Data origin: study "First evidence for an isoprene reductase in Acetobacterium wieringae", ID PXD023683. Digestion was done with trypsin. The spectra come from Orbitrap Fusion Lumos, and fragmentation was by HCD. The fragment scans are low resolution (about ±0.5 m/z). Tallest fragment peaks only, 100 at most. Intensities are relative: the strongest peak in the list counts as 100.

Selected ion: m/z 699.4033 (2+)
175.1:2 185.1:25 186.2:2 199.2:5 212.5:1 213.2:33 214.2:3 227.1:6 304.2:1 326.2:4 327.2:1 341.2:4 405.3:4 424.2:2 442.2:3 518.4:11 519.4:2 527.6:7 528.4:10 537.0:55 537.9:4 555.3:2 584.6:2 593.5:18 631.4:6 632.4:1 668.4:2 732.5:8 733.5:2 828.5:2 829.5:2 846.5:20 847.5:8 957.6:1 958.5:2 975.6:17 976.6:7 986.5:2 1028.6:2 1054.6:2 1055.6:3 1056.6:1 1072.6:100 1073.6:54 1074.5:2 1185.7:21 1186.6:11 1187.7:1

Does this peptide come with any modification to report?
None.

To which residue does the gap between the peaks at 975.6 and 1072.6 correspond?
The step is 97.0; proline (P) has residue mass 97.1 and matches it.

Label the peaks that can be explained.
175.1	y1
185.1	a2
213.2	b2
304.2	y2
326.2	b3
518.4	y4
519.4	y4 isotope
537.0	y9++
593.5	y10++
631.4	y5
632.4	y5 isotope
732.5	y6
733.5	y6 isotope
828.5	y7-H2O
829.5	y7-NH3
846.5	y7
847.5	y7 isotope
957.6	y8-H2O
975.6	y8
1054.6	y9-H2O
1055.6	y9-NH3
1056.6	y9-NH3 isotope
1072.6	y9
1073.6	y9 isotope
1185.7	y10
1186.6	y10 isotope

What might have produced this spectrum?
VILPENTILTER
Assignment confidence: confident, 99%

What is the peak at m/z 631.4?
The ion y5 gives the peak at m/z 631.4; it corresponds to the last 5 residues (ILTER), charge 1+.